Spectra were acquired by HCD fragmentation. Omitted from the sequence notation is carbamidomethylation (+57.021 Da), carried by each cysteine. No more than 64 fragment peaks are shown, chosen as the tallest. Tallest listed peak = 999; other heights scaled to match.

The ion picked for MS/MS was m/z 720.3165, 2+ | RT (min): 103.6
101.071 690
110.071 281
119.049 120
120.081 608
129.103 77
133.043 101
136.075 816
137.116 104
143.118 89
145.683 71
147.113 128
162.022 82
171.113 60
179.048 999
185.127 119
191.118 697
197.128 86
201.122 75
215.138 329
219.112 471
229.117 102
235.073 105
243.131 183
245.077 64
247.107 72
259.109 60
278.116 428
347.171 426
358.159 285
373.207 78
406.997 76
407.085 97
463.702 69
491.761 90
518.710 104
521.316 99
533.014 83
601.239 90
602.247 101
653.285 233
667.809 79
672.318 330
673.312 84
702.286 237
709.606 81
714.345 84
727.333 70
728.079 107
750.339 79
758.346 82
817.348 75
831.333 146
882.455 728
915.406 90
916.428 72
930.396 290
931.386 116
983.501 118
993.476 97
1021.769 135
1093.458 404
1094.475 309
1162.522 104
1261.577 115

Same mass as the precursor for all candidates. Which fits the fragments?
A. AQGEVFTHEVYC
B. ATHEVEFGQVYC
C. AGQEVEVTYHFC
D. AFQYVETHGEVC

The answer is D. Ion matches (b and y): 2 for A, 2 for B, 2 for C and 11 for D.

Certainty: 99%
Annotation:
m/z 101.071: Imm-Q
m/z 110.071: Imm-H
m/z 120.081: Imm-F
m/z 133.043: Imm-C(cam)
m/z 136.075: Imm-Y
m/z 179.048: y1
m/z 191.118: a2
m/z 201.122: internal-VE-CO
m/z 219.112: b2
m/z 229.117: internal-VE
m/z 278.116: y2
m/z 347.171: b3
m/z 601.239: y5
m/z 702.286: y6
m/z 831.333: y7
m/z 930.396: y8
m/z 1093.458: y9
m/z 1162.522: b10
m/z 1261.577: b11